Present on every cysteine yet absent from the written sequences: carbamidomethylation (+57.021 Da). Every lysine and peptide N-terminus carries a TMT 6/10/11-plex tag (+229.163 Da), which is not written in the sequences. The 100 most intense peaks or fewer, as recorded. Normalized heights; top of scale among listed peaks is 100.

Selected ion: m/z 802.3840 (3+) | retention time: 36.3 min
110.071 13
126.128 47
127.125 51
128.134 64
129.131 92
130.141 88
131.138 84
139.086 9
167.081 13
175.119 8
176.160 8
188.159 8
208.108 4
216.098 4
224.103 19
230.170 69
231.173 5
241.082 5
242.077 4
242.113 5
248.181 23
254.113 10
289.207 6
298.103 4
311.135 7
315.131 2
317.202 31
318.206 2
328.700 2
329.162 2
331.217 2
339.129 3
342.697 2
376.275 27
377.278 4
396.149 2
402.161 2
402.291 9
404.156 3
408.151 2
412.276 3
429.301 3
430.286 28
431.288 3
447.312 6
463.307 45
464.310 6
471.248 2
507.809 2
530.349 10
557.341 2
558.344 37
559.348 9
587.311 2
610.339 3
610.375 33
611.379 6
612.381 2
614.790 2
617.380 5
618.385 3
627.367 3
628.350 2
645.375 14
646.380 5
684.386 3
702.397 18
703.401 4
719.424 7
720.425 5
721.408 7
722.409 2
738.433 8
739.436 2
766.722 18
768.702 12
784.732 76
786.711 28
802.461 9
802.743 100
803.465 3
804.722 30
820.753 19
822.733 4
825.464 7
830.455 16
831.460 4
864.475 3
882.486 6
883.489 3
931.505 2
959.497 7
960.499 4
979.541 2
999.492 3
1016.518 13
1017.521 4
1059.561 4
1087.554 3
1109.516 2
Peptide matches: {"SLQSGQEGAGDS[Phospho]PGSQFSK": "very strong, 99%"}
Chemical formula: C92[13C]8H160N25[15N]2O39P
Theoretical neutral mass: 2404.1313 Da
Error: -0.5 ppm
Precursor neutral mass: 2404.130 Da
Peak annotations:
* 126.128 = reporter ion
* 127.125 = reporter ion
* 128.134 = reporter ion
* 129.131 = reporter ion
* 130.141 = reporter ion
* 131.138 = reporter ion
* 216.098 = int QS
* 224.103 = int PGS-H2O
* 230.170 = intact tag
* 231.173 = intact tag 13C
* 242.113 = int PGS
* 289.207 = a(1)
* 315.131 = int GQE
* 317.202 = b(1)
* 318.206 = b(1) 13C
* 376.275 = y(1)
* 377.278 = y(1) 13C
* 402.161 = int SGQE
* 402.291 = a(2)
* 412.276 = b(2)-H2O
* 430.286 = b(2)
* 431.288 = b(2) 13C
* 463.307 = y(2)
* 464.310 = y(2) 13C
* 530.349 = a(3)
* 558.344 = b(3)
* 559.348 = b(3) 13C
* 610.375 = y(3)
* 611.379 = y(3) 13C
* 612.381 = y(3) 13C2
* 617.380 = a(4)
* 618.385 = a(4) 13C
* 627.367 = b(4)-H2O
* 628.350 = b(4)-NH3
* 645.375 = b(4)
* 646.380 = b(4) 13C
* 684.386 = b(5)-H2O
* 702.397 = b(5)
* 703.401 = b(5) 13C
* 720.425 = y(4)-H2O
* 721.408 = y(4)-NH3
* 722.409 = y(4)-NH3 13C
* 738.433 = y(4)
* 739.436 = y(4) 13C
* 802.461 = a(6)
* 803.465 = a(6) 13C
* 825.464 = y(5)
* 830.455 = b(6)
* 831.460 = b(6) 13C
* 864.475 = y(6)-H2O
* 882.486 = y(6)
* 883.489 = y(6) 13C
* 931.505 = a(7)
* 959.497 = b(7)
* 960.499 = b(7) 13C
* 979.541 = y(7)
* 999.492 = b(8)-NH3
* 1016.518 = b(8)
* 1017.521 = b(8) 13C
* 1059.561 = a(9)
* 1087.554 = b(9)

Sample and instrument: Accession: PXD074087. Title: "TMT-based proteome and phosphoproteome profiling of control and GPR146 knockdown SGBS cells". This one is from Homo sapiens. Experimental condition: strain: SGBS; material: preadipocyte cells; extract: TiO2-enriched phosphopeptides; multiplexed conditions: control and GPR146 knockdown, 3 replicates each. Protease used: trypsin. Fragmentation by HCD; spectra measured on Orbitrap Fusion Lumos.